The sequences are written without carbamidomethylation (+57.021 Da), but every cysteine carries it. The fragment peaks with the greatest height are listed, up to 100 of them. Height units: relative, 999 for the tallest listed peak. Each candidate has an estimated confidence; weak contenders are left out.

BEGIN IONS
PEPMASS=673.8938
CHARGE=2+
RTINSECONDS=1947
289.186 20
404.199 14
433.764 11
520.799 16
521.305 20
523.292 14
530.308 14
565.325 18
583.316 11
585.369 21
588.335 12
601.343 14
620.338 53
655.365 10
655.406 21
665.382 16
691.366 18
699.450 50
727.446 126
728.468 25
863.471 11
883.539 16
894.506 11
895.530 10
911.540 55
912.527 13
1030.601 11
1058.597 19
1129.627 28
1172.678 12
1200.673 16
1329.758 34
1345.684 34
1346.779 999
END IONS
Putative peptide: RLTLTAAPSFAAK
Assignment confidence: confident
Competing matches: none
Elemental formula: C61H103N17O17; Monoisotopic mass: 1345.7718 Da; Cleavages seen: 9 of 12; Species: Caulobacter vibrioides; Observed mass: 1345.773 Da
What each peak is: 289.186 y3; 520.799 b10-18(2+); 521.305 b10-18(2+) 13C; 523.292 y5; 565.325 b11(2+); 585.369 b5; 620.338 y6; 665.382 precursor-17(2+); 691.366 y7; 699.450 a7; 727.446 b7; 863.471 y9; 883.539 a9; 894.506 b9-17; 911.540 b9; 1030.601 a10; 1058.597 b10; 1129.627 b11; 1172.678 y12-18; 1200.673 b12; 1346.779 precursor

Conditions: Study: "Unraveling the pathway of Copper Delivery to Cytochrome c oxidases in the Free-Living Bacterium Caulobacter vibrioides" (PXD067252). The sample material stems from Caulobacter vibrioides NA1000. Experimental condition: strain: NA1000; material: whole cells. enzyme=trypsin. Run on timsTOF Pro.